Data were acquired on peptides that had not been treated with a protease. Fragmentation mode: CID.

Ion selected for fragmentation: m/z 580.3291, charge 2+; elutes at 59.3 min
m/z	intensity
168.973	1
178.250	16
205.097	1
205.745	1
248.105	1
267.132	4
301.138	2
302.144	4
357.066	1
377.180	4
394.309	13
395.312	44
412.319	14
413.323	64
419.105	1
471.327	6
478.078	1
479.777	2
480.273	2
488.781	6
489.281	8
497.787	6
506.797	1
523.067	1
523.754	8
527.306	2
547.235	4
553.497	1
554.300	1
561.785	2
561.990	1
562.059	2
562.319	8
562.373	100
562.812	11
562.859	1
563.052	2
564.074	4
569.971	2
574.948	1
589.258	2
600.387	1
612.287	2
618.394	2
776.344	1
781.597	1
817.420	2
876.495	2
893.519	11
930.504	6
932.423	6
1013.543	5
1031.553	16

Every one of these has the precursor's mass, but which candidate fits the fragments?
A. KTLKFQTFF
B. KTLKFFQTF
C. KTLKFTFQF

Choose B, KTLKFFQTF. Matched b and y ions per candidate: 6 for A, 8 for B and 6 for C.

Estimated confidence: very high
Matched peaks: y2 at 267.132, y3-18 at 377.180, b4 at 471.327, b8-18^2 at 488.781, b8^2 at 497.787, b5-18 at 600.387, b5 at 618.394, y6 at 817.420, b7-17 at 876.495, b7 at 893.519, y7 at 930.504, y8-18 at 1013.543, y8 at 1031.553